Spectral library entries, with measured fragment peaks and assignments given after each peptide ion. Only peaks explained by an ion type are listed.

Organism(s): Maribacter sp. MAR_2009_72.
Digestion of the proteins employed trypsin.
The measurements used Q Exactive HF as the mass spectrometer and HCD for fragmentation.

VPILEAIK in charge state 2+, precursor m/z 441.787
70.066,0.543 imm. P
72.081,0.600 imm. V
84.081,0.054 imm. K-NH3
86.097,0.216 imm. L/I
129.102,0.090 y1-H2O
130.086,0.093 y1-NH3
147.113,0.164 y1
169.133,0.148 a2
183.149,0.392 internal PI-CO
197.128,0.069 b2
211.144,0.177 internal PI
260.194,0.025 y2
314.170,0.071 internal LEA
324.230,0.039 internal PIL
331.234,0.071 y3
392.252,1.000 y7²⁺
427.254,0.078 internal ILEA
453.270,0.037 internal PILE
460.275,0.072 y4
524.309,0.146 internal PILEA
573.361,0.439 y5
686.445,0.196 y6
783.491,0.062 y7
Match probability: 99%

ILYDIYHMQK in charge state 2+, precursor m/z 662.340
101.071,0.075 imm. Q
104.053,0.383 imm. M
110.072,0.229 imm. H
129.102,0.468 y1-H2O
130.086,0.170 y1-NH3
136.075,0.715 imm. Y
147.112,0.263 y1
199.180,1.000 a2
227.175,0.440 b2
258.146,0.074 y2-NH3
392.181,0.120 internal LYD
406.211,0.120 y3
505.262,0.089 b4
543.271,0.225 y4
549.257,0.134 y8²⁺
605.799,0.074 y9²⁺
706.334,0.239 y5
819.418,0.223 y6
934.444,0.314 y7
1097.509,0.651 y8
1210.588,0.101 y9
Match probability: 99%